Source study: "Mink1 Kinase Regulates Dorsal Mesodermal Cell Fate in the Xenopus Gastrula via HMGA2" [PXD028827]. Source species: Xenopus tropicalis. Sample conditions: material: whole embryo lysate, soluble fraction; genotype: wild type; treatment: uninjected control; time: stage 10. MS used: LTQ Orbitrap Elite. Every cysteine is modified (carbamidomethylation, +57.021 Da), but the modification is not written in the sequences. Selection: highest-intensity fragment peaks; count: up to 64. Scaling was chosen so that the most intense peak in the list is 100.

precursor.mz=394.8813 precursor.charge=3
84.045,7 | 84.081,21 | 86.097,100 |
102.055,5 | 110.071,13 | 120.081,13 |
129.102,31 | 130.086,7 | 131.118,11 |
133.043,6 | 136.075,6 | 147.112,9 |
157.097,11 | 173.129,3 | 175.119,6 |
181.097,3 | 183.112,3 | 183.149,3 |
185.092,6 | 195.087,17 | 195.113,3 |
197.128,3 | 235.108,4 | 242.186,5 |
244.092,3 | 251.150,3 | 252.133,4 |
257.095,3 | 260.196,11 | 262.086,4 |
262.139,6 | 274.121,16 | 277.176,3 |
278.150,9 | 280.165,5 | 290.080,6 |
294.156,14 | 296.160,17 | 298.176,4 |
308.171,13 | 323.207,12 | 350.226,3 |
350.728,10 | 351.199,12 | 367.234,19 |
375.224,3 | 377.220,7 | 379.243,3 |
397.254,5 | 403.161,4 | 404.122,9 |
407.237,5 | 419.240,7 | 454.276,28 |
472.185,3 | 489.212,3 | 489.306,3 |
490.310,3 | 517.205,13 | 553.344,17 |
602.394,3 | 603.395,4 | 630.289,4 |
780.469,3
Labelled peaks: 147.112 -> y1 +K, 260.196 -> y2 +L, 397.254 -> y3 +H, 454.276 -> y4 +G, 553.344 -> y5 +V, 277.176 -> y5^2+, 780.469 -> y7 +NI, 274.121 -> b2 +LC, 403.161 -> b3 +E, 517.205 -> b4 +N, 630.289 -> b5 +I, 129.102 -> y1-18, 130.086 -> y1-17, 242.186 -> y2-18, 379.243 -> y3-18, 489.212 -> a4, 294.156 -> internal VGH, 308.171 -> internal GHL, 404.122 -> internal CEN, 407.237 -> internal IVGH, 84.045 -> E-18 immonium, 84.081 -> K-17 immonium, 86.097 -> L/I immonium, 102.055 -> E immonium, 110.071 -> H immonium, 133.043 -> C(cam) immonium
Putative peptide: LCENIVGHLK
How sure: 0.99
Modified residues: only the fixed ones
Molecular formula: C51H87N15O15S
Calculated mass: 1181.6227 Da
Error: -0.5 ppm
Share of listed intensity explained: 59%
Observed mass: 1181.622 Da
Order taken from the database: L1-C2